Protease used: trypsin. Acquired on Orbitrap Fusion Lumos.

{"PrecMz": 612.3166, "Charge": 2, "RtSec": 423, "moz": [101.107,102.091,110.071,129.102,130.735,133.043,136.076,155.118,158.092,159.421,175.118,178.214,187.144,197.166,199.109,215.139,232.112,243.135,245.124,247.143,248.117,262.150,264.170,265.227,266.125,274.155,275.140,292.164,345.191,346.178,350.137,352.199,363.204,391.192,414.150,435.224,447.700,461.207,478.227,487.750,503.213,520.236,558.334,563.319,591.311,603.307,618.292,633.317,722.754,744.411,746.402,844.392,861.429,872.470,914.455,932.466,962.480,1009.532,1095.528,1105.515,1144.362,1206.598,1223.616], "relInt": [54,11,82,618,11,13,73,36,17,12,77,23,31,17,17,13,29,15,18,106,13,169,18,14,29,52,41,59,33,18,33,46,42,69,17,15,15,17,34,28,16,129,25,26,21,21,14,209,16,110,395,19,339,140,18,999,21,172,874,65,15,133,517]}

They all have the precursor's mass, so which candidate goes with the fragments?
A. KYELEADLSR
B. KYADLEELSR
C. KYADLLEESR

C fits best.

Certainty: confident, 99%
Assigned peaks:
  101.107 a1
  136.076 immonium Y
  158.092 y1-NH3
  175.118 y1
  215.139 LE-CO internal
  243.135 LE internal
  245.124 y2-NH3
  262.150 y2
  264.170 a2
  274.155 b2-H2O
  275.140 b2-NH3
  292.164 b2
  345.191 b3-H2O
  346.178 b3-NH3
  363.204 b3
  391.192 y3
  478.227 b4
  503.213 y4-NH3
  520.236 y4
  563.319 a5
  591.311 b5
  603.307 precursor-H2O++
  633.317 y5
  746.402 y6
  861.429 y7
  914.455 y8-H2O
  932.466 y8
  962.480 b8
  1095.528 y9
  1223.616 precursor